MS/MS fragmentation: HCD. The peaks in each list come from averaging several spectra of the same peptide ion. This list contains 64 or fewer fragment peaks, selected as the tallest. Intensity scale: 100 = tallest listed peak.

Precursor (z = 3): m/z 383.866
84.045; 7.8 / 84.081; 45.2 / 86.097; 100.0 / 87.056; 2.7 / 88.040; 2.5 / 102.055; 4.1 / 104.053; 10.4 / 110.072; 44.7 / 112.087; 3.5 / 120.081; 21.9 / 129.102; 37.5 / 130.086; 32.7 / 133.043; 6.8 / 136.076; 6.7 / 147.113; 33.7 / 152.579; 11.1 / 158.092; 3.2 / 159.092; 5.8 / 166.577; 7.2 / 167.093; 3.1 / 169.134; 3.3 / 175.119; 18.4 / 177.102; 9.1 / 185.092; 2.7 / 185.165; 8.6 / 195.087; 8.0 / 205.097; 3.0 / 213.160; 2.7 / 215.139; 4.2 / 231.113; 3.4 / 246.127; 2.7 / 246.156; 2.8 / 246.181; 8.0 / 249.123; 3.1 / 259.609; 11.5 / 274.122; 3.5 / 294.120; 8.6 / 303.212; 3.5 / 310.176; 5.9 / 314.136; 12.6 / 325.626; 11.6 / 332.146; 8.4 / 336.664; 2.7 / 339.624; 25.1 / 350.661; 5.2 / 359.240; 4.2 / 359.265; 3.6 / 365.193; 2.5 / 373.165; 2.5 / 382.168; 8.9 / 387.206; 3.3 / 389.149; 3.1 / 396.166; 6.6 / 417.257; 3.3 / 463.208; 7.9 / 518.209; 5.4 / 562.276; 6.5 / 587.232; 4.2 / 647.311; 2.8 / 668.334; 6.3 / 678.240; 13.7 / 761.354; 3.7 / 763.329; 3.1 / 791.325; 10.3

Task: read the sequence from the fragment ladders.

The uncharged mass of the precursor at m/z 383.866 (3+) is 1148.576 Da.

From a start of water plus a proton (19.018), the y ions read from the C-terminal end:
y1 147.113: +128.095 = K
y2 246.181: +99.068 = V
y3 359.265: +113.084 = L/I
Last y ion to MH+: 790.32 = a gap, not read here

b ions in order from the N-terminus, measured from a proton (1.007):
b2 195.087: +194.080 = a gap that could be G + H
b3 332.146: +137.059 = H
b(n) 518.209: +186.063 = a gap that could be W, or A + D, or E + G
b(n) 678.240: +160.031 = a gap that could be C + G
b(n) 791.325: +113.085 = L/I
From the last b ion to the whole peptide (MH+, less water): 340.25 = a gap, not read here

So far the sequence reads [194.080]H[186.063][160.031]LLVK, with masses in place of the unread parts. L is written for L/I.

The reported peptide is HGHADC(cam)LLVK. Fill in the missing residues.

HG accounts for the 194.080 gap (calc. 194.080).
AD accounts for the 186.063 gap (calc. 186.064).
C(cam) accounts for the 160.031 gap (calc. 160.031).
Its calculated mass is 1148.576 Da, and the precursor gives 1148.576.

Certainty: 0.99
Peak labels: {"imm. K-NH3": 84.081, "imm. L/I": 86.097, "imm. D": 88.040, "imm. H": 110.072, "y1-H2O": 129.102, "y1-NH3": 130.086, "imm. C(cam)": 133.043, "y1": 147.113, "b3++": 166.577, "a2": 167.093, "int. LV-CO": 185.165, "b2": 195.087, "int. LV": 213.160, "int. C(cam)L-CO": 246.127, "y2": 246.181, "b5++": 259.609, "int. C(cam)L": 274.122, "b3-H2O": 314.136, "b3": 332.146, "b6++": 339.624, "y3": 359.265, "int. C(cam)LL": 387.206, "int. DC(cam)L": 389.149, "b7++": 396.166, "b5": 518.209, "b6": 678.240, "a7": 763.329, "b7": 791.325}